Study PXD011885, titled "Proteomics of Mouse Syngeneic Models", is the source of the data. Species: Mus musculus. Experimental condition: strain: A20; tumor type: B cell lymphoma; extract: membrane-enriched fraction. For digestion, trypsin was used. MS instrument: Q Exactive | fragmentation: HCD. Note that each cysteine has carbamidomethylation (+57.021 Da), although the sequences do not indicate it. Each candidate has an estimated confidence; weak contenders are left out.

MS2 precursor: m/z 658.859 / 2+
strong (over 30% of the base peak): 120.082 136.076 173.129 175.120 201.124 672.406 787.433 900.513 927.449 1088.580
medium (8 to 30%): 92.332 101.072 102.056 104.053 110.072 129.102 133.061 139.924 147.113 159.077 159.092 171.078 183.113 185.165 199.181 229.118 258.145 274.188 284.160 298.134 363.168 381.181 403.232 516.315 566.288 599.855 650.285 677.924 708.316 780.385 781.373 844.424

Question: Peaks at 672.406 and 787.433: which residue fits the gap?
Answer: A difference of 115.027 is observed; it matches aspartate (D), residue mass 115.027.

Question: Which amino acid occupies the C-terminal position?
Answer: Arginine [R].

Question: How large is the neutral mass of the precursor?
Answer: A neutral mass of 1315.703 Da follows from (m/z − 1.00728) × 2.

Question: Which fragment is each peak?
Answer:
175.12	y1 +R
274.19	y2 +V
403.23	y3 +E
516.32	y4 +L
672.41	y6 +GV
787.43	y7 +D
900.51	y8 +L
229.12	b2 +EV
102.06	a1
201.12	a2

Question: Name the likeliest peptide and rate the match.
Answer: EVSTLDGVLEVR - 0.99

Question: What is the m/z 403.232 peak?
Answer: Assignment for m/z 403.232: y3, i.e. the last 3 residues (EVR), charge 1+.

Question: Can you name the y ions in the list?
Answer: y1, y2, y3, y4, y6, y7 and y8.

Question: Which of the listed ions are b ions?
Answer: b2.

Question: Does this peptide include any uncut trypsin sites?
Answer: The peptide contains none.